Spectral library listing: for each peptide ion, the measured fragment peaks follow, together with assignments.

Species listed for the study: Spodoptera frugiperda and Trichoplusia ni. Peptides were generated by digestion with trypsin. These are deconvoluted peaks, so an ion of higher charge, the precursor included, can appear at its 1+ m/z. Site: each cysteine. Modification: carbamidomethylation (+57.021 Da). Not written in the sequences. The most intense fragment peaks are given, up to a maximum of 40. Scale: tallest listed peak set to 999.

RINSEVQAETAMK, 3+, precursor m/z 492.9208
* 120.081 / 44
* 129.102 / 27 <y(1)-H2O>
* 136.076 / 123
* 139.406 / 23
* 147.113 / 55 <y(1)>
* 156.446 / 28
* 207.113 / 108
* 218.164 / 30
* 238.243 / 28
* 267.109 / 55
* 272.952 / 28
* 278.152 / 37 <y(2)>
* 291.653 / 35 <b(5)-H2O^2+>
* 292.305 / 29
* 318.675 / 36
* 325.649 / 28
* 341.775 / 29
* 384.234 / 51 <b(3)>
* 450.241 / 68 <y(4)>
* 454.263 / 33
* 471.270 / 112 <b(4)>
* 563.774 / 123
* 572.312 / 117 <a(5)>
* 579.282 / 63 <y(5)>
* 600.311 / 999 <b(5)>
* 650.314 / 259 <y(6)>
* 671.388 / 57 <a(6)>
* 699.377 / 244 <b(6)>
* 759.375 / 276
* 761.354 / 151 <y(7)-NH3>
* 778.381 / 204 <y(7)>
* 859.436 / 36 <y(8)-H2O>
* 1241.571 / 428
Certainty: 99%